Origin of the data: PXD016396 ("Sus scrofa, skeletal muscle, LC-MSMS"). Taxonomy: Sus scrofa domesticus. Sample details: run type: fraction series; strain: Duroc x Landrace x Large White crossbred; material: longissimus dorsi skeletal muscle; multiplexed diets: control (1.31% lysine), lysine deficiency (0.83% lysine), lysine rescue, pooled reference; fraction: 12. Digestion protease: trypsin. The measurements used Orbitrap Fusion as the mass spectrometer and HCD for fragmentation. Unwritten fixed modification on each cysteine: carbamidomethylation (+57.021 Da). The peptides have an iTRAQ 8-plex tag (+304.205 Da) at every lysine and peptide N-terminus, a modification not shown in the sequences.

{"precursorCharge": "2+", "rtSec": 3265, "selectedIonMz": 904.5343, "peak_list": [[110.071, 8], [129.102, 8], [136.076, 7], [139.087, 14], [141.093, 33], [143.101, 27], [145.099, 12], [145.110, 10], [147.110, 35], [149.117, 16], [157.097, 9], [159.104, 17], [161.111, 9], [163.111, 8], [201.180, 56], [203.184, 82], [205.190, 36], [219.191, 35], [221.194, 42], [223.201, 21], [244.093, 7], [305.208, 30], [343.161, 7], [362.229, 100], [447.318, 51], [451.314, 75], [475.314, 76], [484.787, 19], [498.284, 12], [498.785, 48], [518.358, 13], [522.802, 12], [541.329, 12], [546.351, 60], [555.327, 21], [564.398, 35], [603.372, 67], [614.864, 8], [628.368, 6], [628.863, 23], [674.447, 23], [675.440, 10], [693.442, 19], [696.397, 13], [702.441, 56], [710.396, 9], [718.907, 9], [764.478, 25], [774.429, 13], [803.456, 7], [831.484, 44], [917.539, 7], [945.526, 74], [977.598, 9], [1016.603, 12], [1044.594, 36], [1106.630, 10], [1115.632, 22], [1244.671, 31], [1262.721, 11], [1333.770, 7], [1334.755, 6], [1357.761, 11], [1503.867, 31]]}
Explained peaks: y1 +K = 451.314; y2 +L = 564.398; y3 +E = 693.442; y4 +A = 764.478; y6 +NV = 977.598; y7 +E = 1106.630; y9 +GV = 1262.721; y10 +A = 1333.770; b1 +G = 362.229; b2 +L = 475.314; b3 +A = 546.351; b4 +G = 603.372; b5 +V = 702.441; b6 +E = 831.484; b7 +N = 945.526; b8 +V = 1044.594; b9 +A = 1115.632; b10 +E = 1244.671; b11 +L = 1357.761; a2 = 447.318; a3 = 518.358; a5 = 674.447; a8 = 1016.603; internal GV-CO = 129.102; internal GV = 157.097; internal EN = 244.093; internal VEN = 343.161
Proposed peptides:
- GLAGVENVAELK, probability 0.99
Modified residues: only the fixed ones; Intensity explained: 54%; Backbone bonds with an ion: 11 of 11; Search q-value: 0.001; Observed mass: 1807.054 Da